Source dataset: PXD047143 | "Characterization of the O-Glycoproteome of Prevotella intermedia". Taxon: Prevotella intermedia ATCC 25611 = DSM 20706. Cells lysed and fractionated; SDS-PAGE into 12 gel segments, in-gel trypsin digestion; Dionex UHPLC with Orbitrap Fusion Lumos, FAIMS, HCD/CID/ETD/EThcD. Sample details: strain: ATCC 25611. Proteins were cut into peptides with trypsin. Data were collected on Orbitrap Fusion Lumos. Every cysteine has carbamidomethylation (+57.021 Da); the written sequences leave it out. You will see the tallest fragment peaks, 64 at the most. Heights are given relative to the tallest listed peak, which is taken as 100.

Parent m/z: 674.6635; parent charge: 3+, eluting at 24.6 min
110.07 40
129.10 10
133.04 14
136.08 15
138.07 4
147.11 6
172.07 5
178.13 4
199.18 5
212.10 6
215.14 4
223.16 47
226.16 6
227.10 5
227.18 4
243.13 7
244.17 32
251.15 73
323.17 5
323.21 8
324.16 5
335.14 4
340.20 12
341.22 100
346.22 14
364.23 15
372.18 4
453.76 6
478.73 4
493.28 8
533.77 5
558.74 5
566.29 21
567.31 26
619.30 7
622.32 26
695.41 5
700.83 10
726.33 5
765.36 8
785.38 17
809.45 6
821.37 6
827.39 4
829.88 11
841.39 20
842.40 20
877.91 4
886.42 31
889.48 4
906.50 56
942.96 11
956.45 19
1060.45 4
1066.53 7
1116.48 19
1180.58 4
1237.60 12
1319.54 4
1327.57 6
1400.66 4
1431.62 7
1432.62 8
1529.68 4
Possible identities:
1. HLIEEYGNCPNKPEPPK (high)
Molecular formula: C89H136N24O28S
Explained intensity: 94%
Backbone bonds with an ion: 15 of 16
Stretches of unproven order: P13-E14
Explained peaks: 110.07 -> imm H | 129.10 -> y1-H2O | 133.04 -> imm C(cam) | 136.08 -> imm Y | 147.11 -> y1 | 172.07 -> internal GN | 199.18 -> internal LI-CO | 212.10 -> internal PN | 215.14 -> internal IE-CO | 223.16 -> a2 | 226.16 -> y2-H2O | 227.10 -> internal PE | 227.18 -> internal LI | 243.13 -> internal IE | 244.17 -> y2 | 251.15 -> b2 | 323.21 -> y3-H2O | 324.16 -> internal PEP | 335.14 -> internal YGN | 340.20 -> internal PNK | 341.22 -> y3 | 346.22 -> b3-H2O | 364.23 -> b3 | 372.18 -> internal IEE | 453.76 -> y8^2 | 478.73 -> b8^2 | 493.28 -> b4 | 533.77 -> y9^2 | 558.74 -> b9^2 | 566.29 -> internal PNKPE | 567.31 -> y5 | 619.30 -> y11^2 | 622.32 -> b5 | 695.41 -> y6 | 700.83 -> y12^2 | 765.36 -> y13^2 | 785.38 -> b6 | 809.45 -> y7 | 821.37 -> y14-NH3^2 | 829.88 -> y14^2 | 841.39 -> b14^2 | 842.40 -> b7 | 877.91 -> y15-NH3^2 | 886.42 -> y15^2 | 889.48 -> y8-NH3 | 906.50 -> y8 | 942.96 -> y16^2 | 956.45 -> b8 | 1066.53 -> y9 | 1116.48 -> b9 | 1180.58 -> y10 | 1237.60 -> y11 | 1327.57 -> b11 | 1400.66 -> y12